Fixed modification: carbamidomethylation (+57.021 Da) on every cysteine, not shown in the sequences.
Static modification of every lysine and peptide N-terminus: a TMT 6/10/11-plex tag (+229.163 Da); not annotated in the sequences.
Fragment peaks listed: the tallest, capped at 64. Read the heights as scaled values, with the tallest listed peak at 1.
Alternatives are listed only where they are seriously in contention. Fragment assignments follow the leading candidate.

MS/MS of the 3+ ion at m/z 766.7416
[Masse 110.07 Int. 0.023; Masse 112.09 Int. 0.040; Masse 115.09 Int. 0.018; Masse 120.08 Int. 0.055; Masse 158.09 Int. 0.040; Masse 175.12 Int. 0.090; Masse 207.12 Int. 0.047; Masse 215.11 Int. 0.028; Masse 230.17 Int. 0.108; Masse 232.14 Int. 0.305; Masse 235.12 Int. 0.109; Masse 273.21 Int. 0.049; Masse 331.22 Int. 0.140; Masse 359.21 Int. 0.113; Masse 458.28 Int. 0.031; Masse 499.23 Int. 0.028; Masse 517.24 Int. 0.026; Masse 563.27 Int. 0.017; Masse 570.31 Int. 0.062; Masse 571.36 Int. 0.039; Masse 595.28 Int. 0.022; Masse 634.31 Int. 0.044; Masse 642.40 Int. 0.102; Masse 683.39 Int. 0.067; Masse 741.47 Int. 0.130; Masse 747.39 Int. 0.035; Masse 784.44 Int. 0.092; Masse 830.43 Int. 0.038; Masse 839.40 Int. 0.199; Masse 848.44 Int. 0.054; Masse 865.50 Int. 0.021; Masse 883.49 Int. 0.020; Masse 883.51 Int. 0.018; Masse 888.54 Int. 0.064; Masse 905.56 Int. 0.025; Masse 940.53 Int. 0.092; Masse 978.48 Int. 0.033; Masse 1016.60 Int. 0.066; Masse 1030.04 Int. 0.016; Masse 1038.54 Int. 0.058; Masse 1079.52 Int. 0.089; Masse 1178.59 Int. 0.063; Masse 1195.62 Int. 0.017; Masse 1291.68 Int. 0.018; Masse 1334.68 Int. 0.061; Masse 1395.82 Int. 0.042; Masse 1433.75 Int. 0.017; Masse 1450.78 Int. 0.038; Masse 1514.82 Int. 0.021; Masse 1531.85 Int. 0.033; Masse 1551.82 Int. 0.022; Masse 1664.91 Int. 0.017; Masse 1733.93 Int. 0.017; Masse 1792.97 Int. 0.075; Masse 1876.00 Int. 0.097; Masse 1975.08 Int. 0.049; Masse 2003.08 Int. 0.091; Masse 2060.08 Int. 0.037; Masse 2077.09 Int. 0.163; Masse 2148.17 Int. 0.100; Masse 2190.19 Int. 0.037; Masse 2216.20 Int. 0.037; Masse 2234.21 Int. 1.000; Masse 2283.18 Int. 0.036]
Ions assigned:
175.12,y1 +R
232.14,y2 +G
595.28,y5 +SFE
839.40,y7 +PF
1195.62,y10 +VTR
1450.78,y13 +VGV
1551.82,y14 +T
1664.91,y15 +L
1792.97,y17 +GA
359.21,b1 +E
563.27,b3 +M[Oxidation]G
634.31,b4 +A
747.39,b5 +L
848.44,b6 +T
158.09,y1-NH3
215.11,y2-NH3
978.48,y8-NH3
1079.52,y9-NH3
1178.59,y10-NH3
1334.68,y12-NH3
1433.75,y13-NH3
1876.00,y18-CH4SO
570.31,b4-CH4SO
683.39,b5-CH4SO
784.44,b6-CH4SO
830.43,b6-H2O
883.51,b7-CH4SO
940.53,b8-CH4SO
1395.82,b12-CH4SO
2003.08,b17-CH4SO
331.22,a1
112.09,R-NH3 immonium
120.08,F immonium
230.17,cleaved tag
Best candidate: EM[Oxidation]GALTVGVVTRPFSFEGR
Confidence in the match: almost certain
Modifications: oxidation on M2
Error: -0.5 ppm
Bond coverage: 11 of 18
Neutral mass: 2297.203 Da
Order not shown by the fragments: V7-V9, V10-R12, P13-F14, S15-E17

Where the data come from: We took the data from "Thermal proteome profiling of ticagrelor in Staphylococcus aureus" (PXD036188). Biological source: Staphylococcus aureus. Experimental condition: tmt mix: ticagrelor doses and temperatures (2D thermal proteome profiling). The digest was prepared with trypsin. The experiment used Q Exactive as its mass spectrometer.